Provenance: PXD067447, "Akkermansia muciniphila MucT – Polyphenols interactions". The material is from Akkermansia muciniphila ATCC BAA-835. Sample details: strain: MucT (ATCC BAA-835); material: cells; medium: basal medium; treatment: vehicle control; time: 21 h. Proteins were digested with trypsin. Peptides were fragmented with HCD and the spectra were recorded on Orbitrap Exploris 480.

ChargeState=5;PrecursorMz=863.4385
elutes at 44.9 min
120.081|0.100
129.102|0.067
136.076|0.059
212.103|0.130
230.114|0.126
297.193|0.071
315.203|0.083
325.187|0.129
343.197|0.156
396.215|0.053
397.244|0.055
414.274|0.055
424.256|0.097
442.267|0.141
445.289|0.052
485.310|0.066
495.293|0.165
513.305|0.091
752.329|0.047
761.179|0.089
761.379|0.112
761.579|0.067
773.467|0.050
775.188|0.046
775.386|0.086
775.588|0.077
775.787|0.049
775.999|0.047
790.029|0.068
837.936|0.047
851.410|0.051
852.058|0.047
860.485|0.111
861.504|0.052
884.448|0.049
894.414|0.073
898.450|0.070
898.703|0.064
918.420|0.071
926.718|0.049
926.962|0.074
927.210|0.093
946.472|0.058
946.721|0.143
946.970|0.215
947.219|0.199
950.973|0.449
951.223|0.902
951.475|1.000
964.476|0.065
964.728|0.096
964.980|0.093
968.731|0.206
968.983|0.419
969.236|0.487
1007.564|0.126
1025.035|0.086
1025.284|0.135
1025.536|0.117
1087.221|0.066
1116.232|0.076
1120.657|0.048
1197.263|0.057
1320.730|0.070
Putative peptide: AGTLVAPNGWSPEHGPREDGVMHDQQLIAELFSNTIKAAR
Reliability: low, 45%
Competing matches: AGTLVAPNGWSPEHGPREDGVMHDQQIIAELFSNTIKAAR (low, 45%)
Observed mass: 4312.156 Da
Peak identities under the best match: immonium F at 120.081, b3-H2O at 212.103, b3 at 230.114, a4 at 315.203, b4-H2O at 325.187, b4 at 343.197, a5 at 414.274, b5-H2O at 424.256, b5 at 442.267, y4 at 445.289, a6 at 485.310, b6-H2O at 495.293, b6 at 513.305, y7 at 773.467, y8 at 860.485, y9 at 1007.564, y29+++ at 1087.221, y30+++ at 1116.232, y10 at 1120.657, y32+++ at 1197.263, y12 at 1320.730